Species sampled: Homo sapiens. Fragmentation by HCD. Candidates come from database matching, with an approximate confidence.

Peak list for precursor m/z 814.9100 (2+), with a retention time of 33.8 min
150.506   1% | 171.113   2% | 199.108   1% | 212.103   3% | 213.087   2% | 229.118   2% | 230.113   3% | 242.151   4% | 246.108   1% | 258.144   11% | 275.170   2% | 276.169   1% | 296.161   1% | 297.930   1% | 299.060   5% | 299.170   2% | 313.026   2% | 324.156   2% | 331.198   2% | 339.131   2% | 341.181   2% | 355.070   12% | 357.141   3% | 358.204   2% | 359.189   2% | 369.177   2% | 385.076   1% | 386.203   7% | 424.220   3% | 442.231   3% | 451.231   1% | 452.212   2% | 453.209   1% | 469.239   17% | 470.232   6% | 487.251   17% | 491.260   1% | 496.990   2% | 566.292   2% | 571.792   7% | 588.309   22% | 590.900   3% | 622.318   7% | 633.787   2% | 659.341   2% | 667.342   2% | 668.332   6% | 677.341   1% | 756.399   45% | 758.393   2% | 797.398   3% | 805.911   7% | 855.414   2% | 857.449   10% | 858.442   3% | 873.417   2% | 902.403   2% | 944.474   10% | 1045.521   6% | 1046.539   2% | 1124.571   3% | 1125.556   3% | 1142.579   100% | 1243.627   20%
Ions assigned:
- y2, 276.169
- y5, 491.260
- y6, 588.309
- y7, 659.341
- y8, 756.399
- y9, 857.449
- y10, 944.474
- y11, 1045.521
- y12, 1142.579
- y12^2, 571.792
- y13, 1243.627
- y13^2, 622.318
- b3, 258.144
- b4, 386.203
- b5, 487.251
- y12-H2O, 1124.571
- y12-NH3, 1125.556
- y14-H2O^2, 677.341
- b4-NH3, 369.177
- b5-H2O, 469.239
- b6-H2O, 566.292
- b7-H2O, 667.342
- b9-H2O, 855.414
- p-H2O^2, 805.911
- internal-GL, 171.113
- internal-TP, 199.108
- internal-QT-H2O, 212.103
- internal-QT, 230.113
- internal-LQ, 242.151
- internal-GLQ, 299.170
Interpretation: SGLQTPTSTPAPGSATR (0.90)
Theoretical neutral mass: 1627.8166 Da; Intensity explained: 79%; Stretches of unproven order: S1-L3, G13-A15, T16-R17